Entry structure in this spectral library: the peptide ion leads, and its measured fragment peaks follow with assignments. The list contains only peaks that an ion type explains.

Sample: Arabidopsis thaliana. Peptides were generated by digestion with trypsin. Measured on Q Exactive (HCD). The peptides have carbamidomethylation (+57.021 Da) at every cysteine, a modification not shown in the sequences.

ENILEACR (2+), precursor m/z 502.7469
	{102.055, 11} <a1>
	{175.119, 17} <y1>
	{226.083, 36} <b2-H2O>
	{244.093, 45} <b2>
	{318.123, 13} <y2-NH3>
	{339.168, 13} <b3-H2O>
	{406.188, 48} <y3>
	{517.223, 12} <y4-H2O>
	{535.231, 93} <y4>
	{648.315, 100} <y5>
	{761.401, 31} <y6>
Estimated confidence: 99%

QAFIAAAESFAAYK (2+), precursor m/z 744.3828
	{101.071, 8} <a1>
	{120.081, 78} <immonium F>
	{129.102, 15} <y1-H2O>
	{130.086, 9} <y1-NH3>
	{136.076, 15} <immonium Y>
	{147.113, 19} <y1>
	{172.108, 46} <a2>
	{182.093, 33} <b2-H2O>
	{183.077, 10} <b2-NH3>
	{185.129, 5} <int IA>
	{200.103, 65} <b2>
	{217.082, 4} <int ES>
	{219.113, 8} <int AF>
	{233.165, 28} <int FI-CO>
	{261.160, 8} <int FI>
	{310.177, 27} <y2>
	{329.161, 36} <b3-H2O>
	{330.144, 30} <b3-NH3>
	{332.197, 9} <int AFI>
	{343.160, 8} <int AAAE>
	{347.172, 100} <b3>
	{377.184, 11} <int SFAA>
	{381.214, 27} <y3>
	{442.246, 11} <b4-H2O>
	{443.230, 29} <b4-NH3>
	{452.253, 33} <y4>
	{513.281, 7} <b5-H2O>
	{584.320, 8} <b6-H2O>
	{599.317, 16} <y5>
	{686.353, 30} <y6>
	{735.375, 11} <parent-H2O 2+>
	{815.398, 19} <y7>
	{886.430, 33} <y8>
	{957.467, 45} <y9>
	{1028.508, 43} <y10>
	{1141.591, 11} <y11>
Estimated confidence: 99%

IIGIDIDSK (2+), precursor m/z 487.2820
	{129.103, 9} <y1-H2O>
	{130.087, 2} <y1-NH3>
	{143.118, 11} <int IG-CO>
	{147.113, 7} <y1>
	{171.113, 9} <int IG>
	{199.181, 100} <a2>
	{201.124, 12} <int ID-CO>
	{203.067, 1} <int DS>
	{216.135, 6} <y2-H2O>
	{227.176, 17} <b2>
	{229.119, 9} <int ID>
	{234.146, 47} <y2>
	{284.198, 7} <b3>
	{286.140, 34} <int GID>
	{316.152, 1} <int IDS>
	{331.162, 5} <y3-H2O>
	{344.146, 11} <int DID>
	{349.173, 32} <y3>
	{399.225, 10} <int IGID>
	{431.181, 2} <int DIDS>
	{444.246, 3} <y4-H2O>
	{457.231, 1} <int IDID>
	{462.257, 20} <y4>
	{559.274, 2} <y5-H2O>
	{560.263, 1} <y5-NH3>
	{577.285, 23} <y5>
	{690.369, 6} <y6>
	{729.380, 5} <y7-H2O>
	{747.391, 87} <y7>
	{842.465, 1} <y8-H2O>
	{860.476, 15} <y8>
Estimated confidence: 99%

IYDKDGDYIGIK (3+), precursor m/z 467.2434
	{129.103, 54} <y1-H2O>
	{130.087, 18} <y1-NH3>
	{136.076, 100} <immonium Y>
	{147.113, 30} <y1>
	{244.130, 9} <int DK>
	{249.160, 16} <a2>
	{251.103, 6} <int YD-CO>
	{260.198, 7} <y2>
	{279.097, 3} <int YD>
	{288.084, 5} <int DGD>
	{317.219, 31} <y3>
	{336.120, 6} <int GDY>
	{359.156, 3} <int DKD>
	{430.304, 9} <y4>
	{451.146, 4} <int DGDY>
	{496.261, 3} <y9-NH3 2+>
	{504.772, 12} <y9 2+>
	{522.221, 4} <int YDKD>
	{562.289, 7} <y10 2+>
	{593.366, 11} <y5>
	{643.817, 5} <y11 2+>
	{765.416, 15} <y7>
	{862.433, 4} <y8-H2O>
	{880.444, 30} <y8>
	{1008.536, 5} <y9>
Estimated confidence: 99%

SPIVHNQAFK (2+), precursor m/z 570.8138
	{110.072, 29} <immonium H>
	{120.081, 22} <immonium F>
	{129.103, 53} <y1-H2O>
	{130.087, 24} <y1-NH3>
	{147.113, 36} <y1>
	{157.098, 64} <a2>
	{185.092, 60} <b2>
	{280.165, 16} <b3-H2O>
	{294.181, 23} <y2>
	{298.177, 53} <b3>
	{314.148, 11} <int NQA>
	{372.694, 15} <y6 2+>
	{397.245, 17} <b4>
	{422.228, 13} <y7 2+>
	{451.205, 15} <int HNQA>
	{527.295, 37} <y9 2+>
	{607.319, 44} <y5>
	{744.382, 100} <y6>
	{776.409, 7} <b7>
	{843.449, 81} <y7>
	{847.441, 18} <b8>
	{956.531, 26} <y8>
Estimated confidence: 99%

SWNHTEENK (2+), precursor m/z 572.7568
	{110.072, 18} <immonium H>
	{129.103, 100} <y1-H2O>
	{130.087, 21} <y1-NH3>
	{147.113, 45} <y1>
	{244.130, 13} <y2-NH3>
	{246.124, 70} <a2>
	{261.156, 30} <y2>
	{274.119, 39} <b2>
	{372.189, 8} <y3-H2O>
	{390.202, 8} <y3>
	{436.198, 12} <y7 2+>
	{497.226, 15} <a4>
	{519.240, 10} <y4>
	{525.222, 10} <b4>
	{564.245, 13} <parent-NH3 2+>
	{620.290, 28} <y5>
	{626.276, 9} <b5>
	{737.308, 10} <b6-H2O>
	{739.342, 8} <y6-H2O>
	{757.347, 30} <y6>
	{854.368, 13} <y7-NH3>
	{871.392, 33} <y7>
	{884.357, 13} <b7>
Estimated confidence: 99%